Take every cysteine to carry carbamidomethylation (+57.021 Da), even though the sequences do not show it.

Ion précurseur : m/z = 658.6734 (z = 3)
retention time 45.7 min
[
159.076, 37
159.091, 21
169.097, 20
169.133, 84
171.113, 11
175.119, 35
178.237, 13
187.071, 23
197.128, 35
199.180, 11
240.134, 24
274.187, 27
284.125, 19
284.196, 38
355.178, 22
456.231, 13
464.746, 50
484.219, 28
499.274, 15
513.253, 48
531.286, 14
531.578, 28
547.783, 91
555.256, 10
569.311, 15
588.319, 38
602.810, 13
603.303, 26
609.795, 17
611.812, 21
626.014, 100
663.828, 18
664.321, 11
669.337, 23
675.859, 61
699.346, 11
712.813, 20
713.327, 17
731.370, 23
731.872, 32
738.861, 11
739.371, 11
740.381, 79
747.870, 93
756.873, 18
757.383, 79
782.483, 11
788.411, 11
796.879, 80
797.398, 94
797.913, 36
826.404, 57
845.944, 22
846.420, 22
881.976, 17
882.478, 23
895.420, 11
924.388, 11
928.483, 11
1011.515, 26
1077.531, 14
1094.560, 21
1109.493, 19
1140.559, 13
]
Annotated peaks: 175.119 (y(1) +R), 928.483 (y(7)), 464.746 (y(7)++), 171.113 (b(2) +LG), 284.196 (b(3) +I), 782.483 (b(7)), 456.231 (y(7)-NH3++), 1094.560 (y(9)-H3PO4), 547.783 (y(9)-H3PO4++), 611.812 (y(10)-H3PO4++), 675.859 (y(11)-H3PO4++), 740.381 (y(12)-H3PO4++), 881.976 (y(15)-H3PO4++), 626.014 (precursor-H3PO4+++), 882.478 (y(15)-H3PO4++ isotope)
Top candidate: LGIIEKQPS(ph)PEELRER [99%]
Mods: phosphorylation on S9
Molecular formula: C82H141N24O30P
Monoisotopic mass: 1972.9983 Da
Precursor error: +0.0 ppm
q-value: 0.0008
Protein match: Protein PRRC2C (Prrc2c, Q3TLH4)
Organism: Mus musculus
Measured neutral mass: 1972.998 Da

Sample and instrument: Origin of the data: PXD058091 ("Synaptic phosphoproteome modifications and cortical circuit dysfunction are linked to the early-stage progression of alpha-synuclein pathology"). Derived from Mus musculus. Proteins were subjected to digestion with trypsin. Data were collected with HCD fragmentation on Orbitrap Fusion Lumos.